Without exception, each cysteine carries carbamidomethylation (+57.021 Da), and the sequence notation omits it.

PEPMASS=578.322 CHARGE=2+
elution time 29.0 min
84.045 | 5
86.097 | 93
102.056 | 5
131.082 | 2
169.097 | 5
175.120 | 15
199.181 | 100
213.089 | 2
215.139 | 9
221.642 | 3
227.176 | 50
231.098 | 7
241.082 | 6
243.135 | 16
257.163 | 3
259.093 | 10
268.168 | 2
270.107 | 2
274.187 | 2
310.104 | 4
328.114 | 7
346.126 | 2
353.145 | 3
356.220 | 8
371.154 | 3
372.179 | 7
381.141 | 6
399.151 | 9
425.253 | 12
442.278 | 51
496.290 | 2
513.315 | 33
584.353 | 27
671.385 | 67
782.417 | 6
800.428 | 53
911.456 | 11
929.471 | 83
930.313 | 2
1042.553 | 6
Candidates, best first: {"LLEESAAPAVR": 0.99}
Elemental formula: C50H86N14O17 | Theoretical neutral mass: 1154.6295 Da | Matched intensity: 95% | Backbone bonds with an ion: 9 of 10 | Protein: Uncharacterized protein (FUG_LOCUS531, A0A2H3FL54) | Position in protein: 216-226 | Precursor neutral mass: 1154.629 Da
Peak identities: 84.05 is immonium E-H2O, 86.10 is immonium L/I, 102.06 is immonium E, 169.10 is int AP, 175.12 is y1+, 199.18 is a2+, 215.14 is int LE-CO, 227.18 is b2+, 231.10 is int EE-CO, 241.08 is int EE-H2O, 243.14 is int LE, 257.16 is y5++, 259.09 is int EE, 268.17 is int PAV, 274.19 is y2+, 328.11 is int EES-H2O, 346.13 is int EES, 356.22 is b3+, 372.18 is int LEE, 425.25 is y4-NH3+, 442.28 is y4+, 496.29 is y5-NH3+, 513.32 is y5+, 584.35 is y6+, 671.39 is y7+, 782.42 is y8-H2O+, 800.43 is y8+, 911.46 is y9-H2O+, 929.47 is y9+, 1042.55 is y10+

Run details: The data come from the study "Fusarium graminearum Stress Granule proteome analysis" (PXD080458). Biological source: Fusarium graminearum. Sample details: extract: stress granule-enriched fraction. The protease used was trypsin. Spectrometer: Q Exactive.